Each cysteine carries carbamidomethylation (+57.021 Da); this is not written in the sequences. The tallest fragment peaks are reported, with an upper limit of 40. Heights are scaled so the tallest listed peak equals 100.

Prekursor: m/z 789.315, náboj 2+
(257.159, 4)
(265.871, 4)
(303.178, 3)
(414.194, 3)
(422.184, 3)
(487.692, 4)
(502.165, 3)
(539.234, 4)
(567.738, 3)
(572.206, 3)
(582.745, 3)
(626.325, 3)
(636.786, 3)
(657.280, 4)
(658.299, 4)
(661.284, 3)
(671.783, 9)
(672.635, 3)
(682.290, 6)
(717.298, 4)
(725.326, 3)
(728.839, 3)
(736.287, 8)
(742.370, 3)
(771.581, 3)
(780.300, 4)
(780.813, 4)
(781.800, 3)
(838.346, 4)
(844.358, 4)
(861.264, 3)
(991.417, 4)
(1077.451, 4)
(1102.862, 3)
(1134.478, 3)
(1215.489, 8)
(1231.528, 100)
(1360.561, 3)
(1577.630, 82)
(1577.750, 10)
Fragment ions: y2 +QR at 303.178, y5 +GCH at 657.280, y7++ +GE at 422.184, y9 +SF at 1077.451, y9++ at 539.234, y10 +G at 1134.478, y10++ at 567.738, y11 +P at 1231.528, y12 +E at 1360.561, y12-H2O++ at 671.783, prec-H2O++ at 780.300, prec-NH3++ at 780.813, prec at 1577.630
ID: GCEPGSFGEGCHQR 99%
Modified residues: only the fixed ones; Elemental formula: C62H92N22O23S2; Order not shown by the fragments: G1-C2, S6-F7, G8-E9, G10-H12, Q13-R14

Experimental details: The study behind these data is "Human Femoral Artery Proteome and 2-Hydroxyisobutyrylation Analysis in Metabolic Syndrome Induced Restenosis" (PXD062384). Source organism: Homo sapiens. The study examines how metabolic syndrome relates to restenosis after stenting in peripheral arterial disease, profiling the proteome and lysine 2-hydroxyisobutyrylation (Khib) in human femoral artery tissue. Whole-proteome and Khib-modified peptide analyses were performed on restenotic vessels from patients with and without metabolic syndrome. For digestion, trypsin was used. Which instrument? timsTOF Pro. Where isotope peaks gave a fragment's charge, it was converted to its singly charged m/z.